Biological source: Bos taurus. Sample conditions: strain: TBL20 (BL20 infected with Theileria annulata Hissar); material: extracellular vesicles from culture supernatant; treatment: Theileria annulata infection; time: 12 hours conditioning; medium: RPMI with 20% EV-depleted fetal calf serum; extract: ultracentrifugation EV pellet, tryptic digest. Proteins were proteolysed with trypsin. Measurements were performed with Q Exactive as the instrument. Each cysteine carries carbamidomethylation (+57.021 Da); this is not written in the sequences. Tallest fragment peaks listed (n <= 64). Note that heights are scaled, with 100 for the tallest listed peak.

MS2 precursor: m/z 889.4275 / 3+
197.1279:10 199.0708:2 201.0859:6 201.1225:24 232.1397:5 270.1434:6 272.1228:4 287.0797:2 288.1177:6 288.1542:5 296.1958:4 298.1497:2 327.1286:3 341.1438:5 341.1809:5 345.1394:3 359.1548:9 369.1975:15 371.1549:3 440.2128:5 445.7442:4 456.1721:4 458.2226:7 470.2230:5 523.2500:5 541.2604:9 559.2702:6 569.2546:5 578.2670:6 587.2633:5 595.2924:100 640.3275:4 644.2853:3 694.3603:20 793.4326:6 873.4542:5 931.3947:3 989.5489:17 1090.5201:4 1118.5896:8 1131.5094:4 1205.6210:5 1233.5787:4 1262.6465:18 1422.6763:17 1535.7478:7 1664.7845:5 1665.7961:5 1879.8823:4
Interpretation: TVSAEAVESQELCGSEVPVVPEHGR (confident)
Formula: C111H180N32O42S | Mass error: -1.8 ppm | Backbone bonds with an ion: 17 of 24 | Source protein: Alpha-2-macroglobulin (A2M, Q7SIH1) | Protein positions: 872-896 | Species: Bos taurus | Measured neutral mass: 2665.261 Da | Residues whose order the peaks leave open: T1-V2, A4-A6, V7-E8, S9-Q10, P21-E22, G24-R25
Peak assignments:
197.1279 10 internal VP
199.0708 2 unassigned
201.0859 6 internal AE
201.1225 24 b2
232.1397 5 y2
270.1434 6 b3-H2O
272.1228 4 internal AEA
287.0797 2 unassigned
288.1177 6 internal SAE
288.1542 5 b3
296.1958 4 internal VPV
298.1497 2 y5(2+)
327.1286 3 internal ESQ-H2O
341.1438 5 unassigned
341.1809 5 b4-H2O
345.1394 3 internal ESQ
359.1548 9 internal SAEA
369.1975 15 y3
371.1549 3 unassigned
440.2128 5 unassigned
445.7442 4 y8(2+)
456.1721 4 unassigned
458.2226 7 internal SQEL
470.2230 5 b5-H2O
523.2500 5 unassigned
541.2604 9 b6-H2O
559.2702 6 b6
569.2546 5 unassigned
578.2670 6 y5-NH3
587.2633 5 unassigned
595.2924 100 y5
640.3275 4 b7-H2O
644.2853 3 unassigned
694.3603 20 y6
793.4326 6 y7
873.4542 5 y8-NH3
931.3947 3 unassigned
989.5489 17 y9
1090.5201 4 unassigned
1118.5896 8 y10
1131.5094 4 b11
1205.6210 5 y11
1233.5787 4 y23(2+)
1262.6465 18 y12
1422.6763 17 y13
1535.7478 7 y14
1664.7845 5 y15
1665.7961 5 y15 isotope
1879.8823 4 y17